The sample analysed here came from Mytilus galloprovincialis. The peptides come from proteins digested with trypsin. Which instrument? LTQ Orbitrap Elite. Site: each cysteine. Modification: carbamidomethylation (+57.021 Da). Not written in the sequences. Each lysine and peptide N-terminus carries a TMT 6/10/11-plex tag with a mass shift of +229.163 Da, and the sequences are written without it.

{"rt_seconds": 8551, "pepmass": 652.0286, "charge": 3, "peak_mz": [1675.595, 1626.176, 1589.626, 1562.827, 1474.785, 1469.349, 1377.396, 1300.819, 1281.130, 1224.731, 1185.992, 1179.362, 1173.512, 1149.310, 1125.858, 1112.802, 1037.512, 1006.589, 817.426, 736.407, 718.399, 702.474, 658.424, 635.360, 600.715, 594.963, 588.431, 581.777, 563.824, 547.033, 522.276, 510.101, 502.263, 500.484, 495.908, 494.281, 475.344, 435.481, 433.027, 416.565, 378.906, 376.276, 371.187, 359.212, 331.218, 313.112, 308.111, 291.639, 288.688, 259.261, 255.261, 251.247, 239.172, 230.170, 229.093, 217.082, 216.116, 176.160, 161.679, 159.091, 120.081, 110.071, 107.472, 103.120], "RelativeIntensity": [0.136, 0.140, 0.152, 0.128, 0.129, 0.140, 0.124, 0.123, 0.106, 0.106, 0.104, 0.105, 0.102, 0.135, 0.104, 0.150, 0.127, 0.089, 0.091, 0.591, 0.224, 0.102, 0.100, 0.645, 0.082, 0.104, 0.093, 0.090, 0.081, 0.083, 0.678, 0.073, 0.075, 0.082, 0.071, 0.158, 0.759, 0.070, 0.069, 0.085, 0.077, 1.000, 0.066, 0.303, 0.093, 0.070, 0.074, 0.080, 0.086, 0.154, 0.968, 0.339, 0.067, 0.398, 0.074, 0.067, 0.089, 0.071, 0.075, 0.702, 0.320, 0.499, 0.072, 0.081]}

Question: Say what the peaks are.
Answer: 376.276 (y1), 475.344 (y2), 588.431 (y3), 702.474 (y4), 359.212 (b1), 522.276 (b2), 635.360 (b3), 736.407 (b4), 1037.512 (b6), 718.399 (b4-H2O), 331.218 (a1), 494.281 (a2), 217.082 (internal-DT), 229.093 (internal-NN), 159.091 (immonium W), 230.170 (tag ion)

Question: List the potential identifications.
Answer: EYITWDTNNLVK (99%)

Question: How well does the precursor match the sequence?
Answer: Against the calculated m/z of 652.0277, the error is +1.4 ppm.